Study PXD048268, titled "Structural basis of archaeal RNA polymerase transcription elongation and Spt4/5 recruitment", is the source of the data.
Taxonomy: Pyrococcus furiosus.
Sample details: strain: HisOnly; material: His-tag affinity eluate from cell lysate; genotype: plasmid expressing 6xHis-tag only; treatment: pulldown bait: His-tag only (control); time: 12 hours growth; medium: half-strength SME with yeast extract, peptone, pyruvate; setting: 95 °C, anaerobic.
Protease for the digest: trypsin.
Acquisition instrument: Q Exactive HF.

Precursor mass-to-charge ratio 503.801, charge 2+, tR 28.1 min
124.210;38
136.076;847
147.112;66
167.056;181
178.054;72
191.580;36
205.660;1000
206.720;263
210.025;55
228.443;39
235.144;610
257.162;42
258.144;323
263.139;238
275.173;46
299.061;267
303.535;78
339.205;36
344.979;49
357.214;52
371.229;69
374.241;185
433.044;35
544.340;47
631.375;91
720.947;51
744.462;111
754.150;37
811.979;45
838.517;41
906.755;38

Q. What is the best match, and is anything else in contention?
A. VYLSAVVQK
How sure: secure

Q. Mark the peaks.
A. immonium Y at 136.08, a2 at 235.14, y2-17 at 258.14, b2 at 263.14, y3 at 374.24, y7 at 744.46, y6 at 631.38, int. LSAV at 371.23, y1 at 147.11, y3-17 at 357.21, y5 at 544.34, y2 at 275.17, y2-18 at 257.16

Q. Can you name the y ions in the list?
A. y1, y2, y3, y5, y6 and y7.

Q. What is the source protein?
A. Phosphoenolpyruvate synthase (ppsA, P42850), residues 212 to 220.

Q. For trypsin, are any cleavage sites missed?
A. The peptide contains none.